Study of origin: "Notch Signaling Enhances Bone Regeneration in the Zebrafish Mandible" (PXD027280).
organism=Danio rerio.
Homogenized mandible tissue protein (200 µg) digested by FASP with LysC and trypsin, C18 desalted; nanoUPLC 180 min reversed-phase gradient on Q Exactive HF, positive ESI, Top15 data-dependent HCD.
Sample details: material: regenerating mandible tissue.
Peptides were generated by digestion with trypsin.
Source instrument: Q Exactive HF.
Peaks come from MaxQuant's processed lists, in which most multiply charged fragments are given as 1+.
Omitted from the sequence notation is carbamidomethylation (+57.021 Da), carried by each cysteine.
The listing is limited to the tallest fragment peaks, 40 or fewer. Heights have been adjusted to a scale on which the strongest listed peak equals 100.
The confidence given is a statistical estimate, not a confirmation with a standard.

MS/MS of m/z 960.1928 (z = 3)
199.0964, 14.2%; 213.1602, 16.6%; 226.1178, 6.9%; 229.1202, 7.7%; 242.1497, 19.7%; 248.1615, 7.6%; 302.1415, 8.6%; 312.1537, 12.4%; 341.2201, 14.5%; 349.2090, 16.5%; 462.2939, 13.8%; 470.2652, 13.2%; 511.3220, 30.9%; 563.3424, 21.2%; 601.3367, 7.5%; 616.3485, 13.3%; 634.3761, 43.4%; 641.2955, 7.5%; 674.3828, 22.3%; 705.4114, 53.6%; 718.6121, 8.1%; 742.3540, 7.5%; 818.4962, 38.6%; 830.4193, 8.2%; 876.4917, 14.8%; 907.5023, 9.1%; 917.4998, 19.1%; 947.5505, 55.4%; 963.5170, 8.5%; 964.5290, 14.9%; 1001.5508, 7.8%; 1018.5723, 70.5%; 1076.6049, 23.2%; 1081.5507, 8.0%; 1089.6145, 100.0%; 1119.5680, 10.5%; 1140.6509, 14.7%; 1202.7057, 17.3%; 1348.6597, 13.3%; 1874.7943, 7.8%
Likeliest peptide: VIQGLYSGVTTVELDTLAAEIAATLTTK, confident
Elemental formula: C128H216N30O44
Theoretical neutral mass: 2877.5587 Da
Intensity explained: 71%
Backbone bonds with an ion: 16 of 27
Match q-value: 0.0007
Protein: Ribonucleoside-diphosphate reductase (rrm1, F1R2K9)
Position in protein: 43-70
Ion assignments:
y2: 248.1615
y3: 349.2090
y4: 462.2939
y5: 563.3424
y6: 634.3761
y7: 705.4114
y8: 818.4962
y9: 947.5505
y11: 1089.6145
y12: 1202.7057
b2: 213.1602
b3: 341.2201
b5: 511.3220
b6: 674.3828
b9: 917.4998
b10: 1018.5723
y10-NH3: 1001.5508
VE internal: 229.1202
IQ internal: 242.1497